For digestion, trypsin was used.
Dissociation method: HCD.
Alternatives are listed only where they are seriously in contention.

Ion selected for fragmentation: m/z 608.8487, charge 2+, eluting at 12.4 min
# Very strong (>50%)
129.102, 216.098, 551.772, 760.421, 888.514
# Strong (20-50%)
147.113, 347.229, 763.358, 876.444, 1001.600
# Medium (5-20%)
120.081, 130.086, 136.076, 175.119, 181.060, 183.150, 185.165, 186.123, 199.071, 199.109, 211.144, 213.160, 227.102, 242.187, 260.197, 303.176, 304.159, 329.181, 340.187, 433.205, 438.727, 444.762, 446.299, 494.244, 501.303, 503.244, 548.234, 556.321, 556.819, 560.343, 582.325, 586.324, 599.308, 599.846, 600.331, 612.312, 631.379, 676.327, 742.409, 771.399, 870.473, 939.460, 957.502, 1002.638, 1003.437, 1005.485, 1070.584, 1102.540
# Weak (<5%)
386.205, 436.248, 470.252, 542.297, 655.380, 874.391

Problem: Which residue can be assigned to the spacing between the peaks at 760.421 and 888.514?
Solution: The interval measures 128.093 and matches lysine (K), residue mass 128.095.

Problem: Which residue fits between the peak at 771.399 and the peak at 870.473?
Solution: The residue matching the gap of 99.074 is valine (V), residue mass 99.068.

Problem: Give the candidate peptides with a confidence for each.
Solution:
#1 SQLKEANVSLK (prob. 99%)

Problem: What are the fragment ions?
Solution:
* 129.102 = y1-H2O+
* 130.086 = y1-NH3+
* 147.113 = y1+
* 199.071 = b2-NH3+
* 216.098 = b2+
* 242.187 = y2-H2O+
* 260.197 = y2+
* 329.181 = b3+
* 347.229 = y3+
* 386.205 = b7++
* 436.248 = y8-NH3++
* 444.762 = y8++
* 446.299 = y4+
* 470.252 = b9-H2O++
* 501.303 = y9++
* 556.321 = y10-H2O++
* 556.819 = y10-NH3++
* 560.343 = y5+
* 586.324 = b5+
* 599.846 = precursor-H2O++
* 600.331 = precursor-NH3++
* 631.379 = y6+
* 742.409 = y7-H2O+
* 760.421 = y7+
* 771.399 = b7+
* 870.473 = b8+
* 888.514 = y8+
* 957.502 = b9+
* 1001.600 = y9+
* 1070.584 = b10+
Looks chimeric with: IPELSKDEER, 2+, precursor 608.31. Ions: y1+ 175.119, b2+ 211.144, b3+ 340.187, y3+ 433.205, y4+ 548.234, y5+ 676.327, y6+ 763.358, y7+ 876.444, y8+ 1005.485, y9+ 1102.540